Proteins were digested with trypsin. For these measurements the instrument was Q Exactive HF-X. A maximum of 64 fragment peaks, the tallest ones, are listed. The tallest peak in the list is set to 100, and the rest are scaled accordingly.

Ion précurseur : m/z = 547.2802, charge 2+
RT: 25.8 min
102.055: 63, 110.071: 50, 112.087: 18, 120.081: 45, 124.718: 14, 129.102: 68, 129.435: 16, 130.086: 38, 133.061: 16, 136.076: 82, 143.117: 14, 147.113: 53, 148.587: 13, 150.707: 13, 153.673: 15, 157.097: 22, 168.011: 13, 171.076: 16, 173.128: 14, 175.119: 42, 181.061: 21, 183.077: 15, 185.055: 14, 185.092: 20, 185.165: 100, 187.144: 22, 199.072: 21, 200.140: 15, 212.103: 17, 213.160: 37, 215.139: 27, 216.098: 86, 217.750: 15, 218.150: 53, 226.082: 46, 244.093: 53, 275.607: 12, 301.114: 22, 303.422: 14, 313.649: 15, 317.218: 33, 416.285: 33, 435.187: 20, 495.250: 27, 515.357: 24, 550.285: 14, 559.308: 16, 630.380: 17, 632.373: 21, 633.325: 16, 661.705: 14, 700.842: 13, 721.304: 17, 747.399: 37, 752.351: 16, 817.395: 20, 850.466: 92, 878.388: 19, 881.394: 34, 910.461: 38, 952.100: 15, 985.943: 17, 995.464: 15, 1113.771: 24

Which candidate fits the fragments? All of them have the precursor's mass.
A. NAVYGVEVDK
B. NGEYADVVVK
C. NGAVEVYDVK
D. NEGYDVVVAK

NEGYDVVVAK, listed as D. b and y ions matched: 1 for A, 3 for B, 1 for C and 9 for D.

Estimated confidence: very strong
Fragment annotation: 102.055 (imm. E), 129.102 (y1-H2O), 130.086 (y1-NH3), 136.076 (imm. Y), 147.113 (y1), 200.140 (y2-H2O), 216.098 (a2), 218.150 (y2), 226.082 (b2-H2O), 244.093 (b2), 301.114 (b3), 317.218 (y3), 416.285 (y4), 435.187 (int. GYDV), 515.357 (y5), 630.380 (y6), 850.466 (y8)